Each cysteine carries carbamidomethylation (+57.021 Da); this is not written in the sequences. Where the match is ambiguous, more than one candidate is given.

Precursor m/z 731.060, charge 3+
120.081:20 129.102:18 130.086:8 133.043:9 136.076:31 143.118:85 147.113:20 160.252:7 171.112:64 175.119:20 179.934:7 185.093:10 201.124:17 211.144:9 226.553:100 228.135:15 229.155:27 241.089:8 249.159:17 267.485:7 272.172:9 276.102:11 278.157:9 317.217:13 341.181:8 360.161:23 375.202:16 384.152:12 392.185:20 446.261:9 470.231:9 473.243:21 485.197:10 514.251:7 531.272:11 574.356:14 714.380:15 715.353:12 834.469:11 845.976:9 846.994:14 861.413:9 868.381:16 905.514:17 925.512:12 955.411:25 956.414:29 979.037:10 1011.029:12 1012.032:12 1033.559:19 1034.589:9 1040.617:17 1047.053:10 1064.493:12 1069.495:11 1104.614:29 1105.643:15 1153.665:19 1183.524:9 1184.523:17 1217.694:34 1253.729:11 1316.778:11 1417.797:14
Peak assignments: y1-H2O 129.102, y1-NH3 130.086, a2 143.118, y1 147.113, b2 171.112, b3 228.135, y3 317.217, y4 446.261, y5 574.356, y7 834.469, y16^2 845.976, y8 905.514, y20-CH4SO^2 979.037, y20^2 1011.029, y9 1033.559, y10-CH4SO 1040.617, y10 1104.614, y11 1217.694, y12 1316.778, y13 1417.797
Matches:
- VAGDGTTTATVLAQAM(ox)IKEGLK: 99%
Modifications: oxidation on M16; Formula: C93H163N25O33S; Calculated monoisotopic mass: 2190.1566 Da; Backbone bonds with an ion: 14 of 21; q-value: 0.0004; Taxon: Fervidobacterium changbaicum

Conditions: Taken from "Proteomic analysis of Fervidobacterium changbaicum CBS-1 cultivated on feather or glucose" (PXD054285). Sample: Fervidobacterium changbaicum. Sample conditions: strain: CBS-1; genome: CP026721. The protease here was trypsin. The instrument was Orbitrap Exploris 480.